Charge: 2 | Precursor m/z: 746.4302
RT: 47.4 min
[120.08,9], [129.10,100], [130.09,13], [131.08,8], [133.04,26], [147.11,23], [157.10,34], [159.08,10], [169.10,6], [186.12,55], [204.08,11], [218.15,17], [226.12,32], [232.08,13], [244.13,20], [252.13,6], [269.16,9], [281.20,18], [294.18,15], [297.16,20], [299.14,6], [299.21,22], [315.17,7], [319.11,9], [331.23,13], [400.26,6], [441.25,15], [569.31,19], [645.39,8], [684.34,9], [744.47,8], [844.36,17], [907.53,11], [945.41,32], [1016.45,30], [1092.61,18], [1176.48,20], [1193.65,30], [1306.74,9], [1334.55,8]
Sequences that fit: {"GKITGQYVNSILAK": "99%"}
PTMs: none; Chemical formula: C67H114N18O20; Precursor error: +0.1 ppm; Protein match: Branched-chain-amino-acid aminotransferase (ilvE, Q1D827); Residues: 166-179; Species: Myxococcus xanthus; Observed mass: 1490.846 Da; Order not fixed by the main ion series: G1-K2, G5-Q6, N9-I11
Annotation: y1+ +K 147.11, y2+ +A 218.15, y3+ +L 331.23, y6+ +NSI 645.39, y7+ +V 744.47, y8+ +Y 907.53, y10+ +GQ 1092.61, y11+ +T 1193.65, y12+ +I 1306.74, b2+ +GK 186.12, b3+ +I 299.21, b4+ +T 400.26, y1-H2O+ 129.10, y1-NH3+ 130.09, b2-NH3+ 169.10, b3-H2O+ 281.20
Probable second peptide in the scan: GVSAC[+57.0215]ATC[+57.0215]DGAFFK/2 at m/z 745.82, with b2+ 157.10, b3+ 244.13, y2+ 294.18, b4+ 315.17, y3+ 441.25, y5+ 569.31, y6+ 684.34, y7+ 844.36, y8+ 945.41, y9+ 1016.45, y10+ 1176.48, y12+ 1334.55

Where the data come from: The sample analysed here came from Myxococcus xanthus DK 1622. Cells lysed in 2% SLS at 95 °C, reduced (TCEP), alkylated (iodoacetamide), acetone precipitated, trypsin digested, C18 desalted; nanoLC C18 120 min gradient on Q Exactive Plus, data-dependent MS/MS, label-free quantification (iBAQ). Proteins were subjected to digestion with trypsin.